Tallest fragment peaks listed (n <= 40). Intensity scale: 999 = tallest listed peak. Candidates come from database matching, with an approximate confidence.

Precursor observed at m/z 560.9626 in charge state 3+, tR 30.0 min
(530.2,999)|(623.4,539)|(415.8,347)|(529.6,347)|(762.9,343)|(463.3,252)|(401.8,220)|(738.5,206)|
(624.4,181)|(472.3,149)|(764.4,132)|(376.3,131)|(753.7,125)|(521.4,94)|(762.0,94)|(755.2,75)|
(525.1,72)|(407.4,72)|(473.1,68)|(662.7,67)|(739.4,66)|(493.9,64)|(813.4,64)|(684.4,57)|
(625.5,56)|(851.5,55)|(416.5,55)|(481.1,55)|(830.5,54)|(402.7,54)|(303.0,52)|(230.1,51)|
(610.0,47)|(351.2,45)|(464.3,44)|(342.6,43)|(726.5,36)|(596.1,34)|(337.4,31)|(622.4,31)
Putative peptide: (+229.16)-RSNNELDC(+57.02)SK(+229.16)
Posterior probability: 0.99
Other contenders: -
Molecular formula: C62[13C]8H119N19[15N]2O24S | Theoretical neutral mass: 1679.8667 Da | Error: -0.4 ppm | Bond coverage: 6 of 9 | From protein: RmlD-like substrate binding domain-containing protein (PCAL00307_LOCUS3268, A0A7S3ZMC1) | Location: 259-268 | Neutral mass: 1679.866 Da | Order taken from the database: R1-N4
Interpreted peaks: 351.2 b4++ | 376.3 y1 | 415.8 b5++ | 463.3 y2 | 464.3 y2 isotope | 472.3 b6++ | 530.2 b7++ | 610.0 b8++ | 623.4 y3 | 624.4 y3 isotope | 684.4 b4-NH3 | 738.5 y4 | 739.4 y4 isotope | 813.4 b5-NH3 | 830.5 b5 | 851.5 y5

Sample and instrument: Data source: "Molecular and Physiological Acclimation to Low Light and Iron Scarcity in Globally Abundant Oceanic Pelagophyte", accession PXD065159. The material is from Pelagomonas calceolata. Digested with trypsin. Spectra were recorded on LTQ Orbitrap Velos using CID fragmentation. MS2 resolution: low (0.5 m/z tolerance).